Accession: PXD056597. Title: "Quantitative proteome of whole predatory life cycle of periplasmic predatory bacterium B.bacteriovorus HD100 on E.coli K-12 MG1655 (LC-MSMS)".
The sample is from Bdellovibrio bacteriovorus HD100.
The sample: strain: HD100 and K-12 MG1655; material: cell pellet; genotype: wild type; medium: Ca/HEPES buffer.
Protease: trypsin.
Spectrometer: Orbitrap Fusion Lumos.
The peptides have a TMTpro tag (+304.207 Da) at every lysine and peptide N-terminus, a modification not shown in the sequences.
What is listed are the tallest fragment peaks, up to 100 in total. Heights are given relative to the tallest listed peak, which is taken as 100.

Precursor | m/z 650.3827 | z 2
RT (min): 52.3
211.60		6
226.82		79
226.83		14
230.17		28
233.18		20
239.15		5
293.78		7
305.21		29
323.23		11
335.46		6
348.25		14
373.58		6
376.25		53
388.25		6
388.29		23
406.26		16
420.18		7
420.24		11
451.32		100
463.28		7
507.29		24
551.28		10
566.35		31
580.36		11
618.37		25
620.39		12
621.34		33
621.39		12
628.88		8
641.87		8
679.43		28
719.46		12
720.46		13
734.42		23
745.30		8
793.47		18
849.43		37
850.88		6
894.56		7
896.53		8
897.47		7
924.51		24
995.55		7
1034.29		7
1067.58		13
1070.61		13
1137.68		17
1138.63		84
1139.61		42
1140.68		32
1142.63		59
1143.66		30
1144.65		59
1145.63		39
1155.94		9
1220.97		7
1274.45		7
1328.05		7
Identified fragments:
451.32	y1
580.36	y2
793.47	y5
924.51	y6
376.25	b1
507.29	b2
348.25	a1
641.87	p-17^2+
305.21	cleaved tag
Hits:
1. AMAAAEK | 85%
Calculated monoisotopic mass: 1298.7514 Da | Error: -0.4 ppm | Share of listed intensity explained: 23% | Bond coverage: 4 of 6 | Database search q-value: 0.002 | Neutral mass: 1298.751 Da